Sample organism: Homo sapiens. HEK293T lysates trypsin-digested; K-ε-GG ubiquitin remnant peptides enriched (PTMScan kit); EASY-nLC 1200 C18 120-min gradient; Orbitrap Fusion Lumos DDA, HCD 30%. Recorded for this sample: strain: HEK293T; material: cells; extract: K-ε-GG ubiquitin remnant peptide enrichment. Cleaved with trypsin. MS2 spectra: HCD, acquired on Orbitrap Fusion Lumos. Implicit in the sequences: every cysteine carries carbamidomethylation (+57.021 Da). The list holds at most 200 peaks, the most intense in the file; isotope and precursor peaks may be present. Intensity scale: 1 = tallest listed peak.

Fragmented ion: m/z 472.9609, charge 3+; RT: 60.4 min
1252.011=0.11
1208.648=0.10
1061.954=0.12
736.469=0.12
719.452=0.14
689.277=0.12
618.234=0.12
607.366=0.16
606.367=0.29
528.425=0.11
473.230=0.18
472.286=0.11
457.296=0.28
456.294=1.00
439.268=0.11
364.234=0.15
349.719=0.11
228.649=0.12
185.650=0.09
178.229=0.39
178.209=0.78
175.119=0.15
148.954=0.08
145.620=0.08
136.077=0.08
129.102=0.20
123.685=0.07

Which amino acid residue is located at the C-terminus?
R = arginine.

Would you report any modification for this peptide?
The answer is yes: a diglycine remnant of ubiquitin on K7.

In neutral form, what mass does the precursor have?
1415.861 Da = 3 × (m/z − 1.00728).

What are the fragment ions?
  175.12 y_1
  228.65 y_4^2+
  349.72 y_5^2+
  364.23 b_3
  439.27 y_4-17
  456.29 y_4
  457.30 y_4 M+1
  606.37 b_5
  607.37 b_5 M+1
  719.45 b_6

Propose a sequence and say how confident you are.
LIHLEIK[GG]PAIR - 99%